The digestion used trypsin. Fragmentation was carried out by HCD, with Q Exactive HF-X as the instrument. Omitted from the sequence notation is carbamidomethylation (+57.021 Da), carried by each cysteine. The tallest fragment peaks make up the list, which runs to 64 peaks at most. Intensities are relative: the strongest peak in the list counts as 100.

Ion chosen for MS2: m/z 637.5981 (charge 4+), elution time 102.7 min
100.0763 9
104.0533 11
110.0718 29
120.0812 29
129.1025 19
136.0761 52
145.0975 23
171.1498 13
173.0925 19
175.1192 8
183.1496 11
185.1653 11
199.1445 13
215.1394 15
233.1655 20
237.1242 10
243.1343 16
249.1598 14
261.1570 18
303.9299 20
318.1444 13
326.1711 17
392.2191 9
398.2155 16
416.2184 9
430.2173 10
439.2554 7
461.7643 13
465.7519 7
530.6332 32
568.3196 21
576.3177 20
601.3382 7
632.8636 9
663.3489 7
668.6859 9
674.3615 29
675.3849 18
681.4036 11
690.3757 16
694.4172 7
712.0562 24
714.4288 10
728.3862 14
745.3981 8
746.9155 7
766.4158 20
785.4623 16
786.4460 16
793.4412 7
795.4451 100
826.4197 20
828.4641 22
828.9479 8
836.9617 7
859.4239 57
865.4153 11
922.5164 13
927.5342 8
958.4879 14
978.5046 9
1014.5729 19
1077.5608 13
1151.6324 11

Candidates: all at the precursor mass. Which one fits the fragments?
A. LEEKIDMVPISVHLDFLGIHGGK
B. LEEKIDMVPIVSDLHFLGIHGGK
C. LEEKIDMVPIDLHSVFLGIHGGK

Pick C, LEEKIDMVPIDLHSVFLGIHGGK. The b and y ions that match come to 14 for A, 14 for B and 19 for C.

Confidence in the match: 0.99
Assignments:
  104.0533 M immonium
  110.0718 H immonium
  120.0812 F immonium
  129.1025 y1-H2O
  215.1394 a2
  243.1343 b2
  261.1570 y3
  326.1711 internal PID
  398.2155 y4
  430.2173 b7^2
  439.2554 internal PIDL
  530.6332 y15^3
  568.3196 y6
  576.3177 y11^2
  632.8636 y12^2
  663.3489 internal PIDLHS
  681.4036 y7
  690.3757 y13^2
  728.3862 b6
  746.9155 y14^2
  786.4460 y15-H2O^2
  795.4451 y15^2
  828.4641 y8
  859.4239 b7
  927.5342 y9
  958.4879 b8
  1014.5729 y10
  1151.6324 y11